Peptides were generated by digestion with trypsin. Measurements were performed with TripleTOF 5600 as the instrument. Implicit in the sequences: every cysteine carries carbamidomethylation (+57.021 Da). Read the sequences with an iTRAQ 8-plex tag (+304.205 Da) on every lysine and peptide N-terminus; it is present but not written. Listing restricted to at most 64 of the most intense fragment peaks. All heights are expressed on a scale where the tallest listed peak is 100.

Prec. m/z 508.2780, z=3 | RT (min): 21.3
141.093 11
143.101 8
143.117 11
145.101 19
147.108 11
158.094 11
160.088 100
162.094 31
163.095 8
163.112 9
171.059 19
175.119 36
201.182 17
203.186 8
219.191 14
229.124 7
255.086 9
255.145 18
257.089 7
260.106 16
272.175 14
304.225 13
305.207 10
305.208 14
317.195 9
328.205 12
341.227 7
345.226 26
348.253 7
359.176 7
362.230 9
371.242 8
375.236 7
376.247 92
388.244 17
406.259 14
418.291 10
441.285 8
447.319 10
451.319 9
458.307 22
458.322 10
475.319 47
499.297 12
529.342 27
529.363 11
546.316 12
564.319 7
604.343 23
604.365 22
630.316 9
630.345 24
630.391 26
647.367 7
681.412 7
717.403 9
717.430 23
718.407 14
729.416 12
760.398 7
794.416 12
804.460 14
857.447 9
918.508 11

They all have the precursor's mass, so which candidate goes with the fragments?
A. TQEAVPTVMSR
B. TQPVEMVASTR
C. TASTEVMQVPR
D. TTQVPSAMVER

C, that is, TASTEVMQVPR.

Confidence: near certain
Explained peaks: 158.094 -> y1-NH3; 175.119 -> y1; 255.145 -> y2-NH3; 272.175 -> y2; 371.242 -> y3; 406.259 -> b1; 499.297 -> y4; 546.316 -> b3-H2O; 564.319 -> b3; 630.345 -> y5; 647.367 -> b4-H2O; 729.416 -> y6; 794.416 -> b5